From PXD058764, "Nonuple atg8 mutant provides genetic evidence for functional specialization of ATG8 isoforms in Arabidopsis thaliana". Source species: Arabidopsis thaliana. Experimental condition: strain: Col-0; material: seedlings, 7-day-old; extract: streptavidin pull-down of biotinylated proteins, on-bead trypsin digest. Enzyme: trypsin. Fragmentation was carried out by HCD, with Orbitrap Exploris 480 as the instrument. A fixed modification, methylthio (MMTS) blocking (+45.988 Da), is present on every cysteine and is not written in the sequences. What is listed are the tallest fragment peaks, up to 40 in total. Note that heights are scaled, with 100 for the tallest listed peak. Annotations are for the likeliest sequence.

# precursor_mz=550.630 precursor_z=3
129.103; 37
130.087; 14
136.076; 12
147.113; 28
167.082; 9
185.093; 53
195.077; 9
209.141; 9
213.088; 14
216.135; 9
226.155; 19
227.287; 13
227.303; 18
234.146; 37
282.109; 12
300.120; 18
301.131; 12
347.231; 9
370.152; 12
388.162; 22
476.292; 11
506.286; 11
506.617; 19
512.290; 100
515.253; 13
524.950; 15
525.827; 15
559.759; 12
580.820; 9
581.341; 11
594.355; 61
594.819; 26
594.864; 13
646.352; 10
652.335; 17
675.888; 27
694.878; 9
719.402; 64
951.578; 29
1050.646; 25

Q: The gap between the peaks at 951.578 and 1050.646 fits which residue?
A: Gap of 99.068 observed, consistent with residue mass 99.068 for valine (V).

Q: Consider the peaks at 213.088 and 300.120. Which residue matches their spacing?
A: A difference of 87.032 is observed; it matches serine (S), residue mass 87.032.

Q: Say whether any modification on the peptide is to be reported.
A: Modifications to report: none.

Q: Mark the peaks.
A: 129.103 [y1-H2O], 130.087 [y1-NH3], 136.076 [imm(Y)], 147.113 [y1], 185.093 [a2], 195.077 [b2-H2O], 213.088 [b2], 216.135 [y2-H2O], 234.146 [y2], 282.109 [b3-H2O], 300.120 [b3], 301.131 [int YH], 347.231 [y3], 370.152 [int SYH-H2O], 388.162 [int SYH], 476.292 [y8²⁺], 512.290 [y13³⁺], 525.827 [y9²⁺], 581.341 [y5], 594.355 [y10²⁺], 652.335 [b11²⁺], 675.888 [y11²⁺], 719.402 [y12²⁺], 951.578 [y8], 1050.646 [y9]

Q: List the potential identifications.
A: DPSYHVTLRPHISK - very high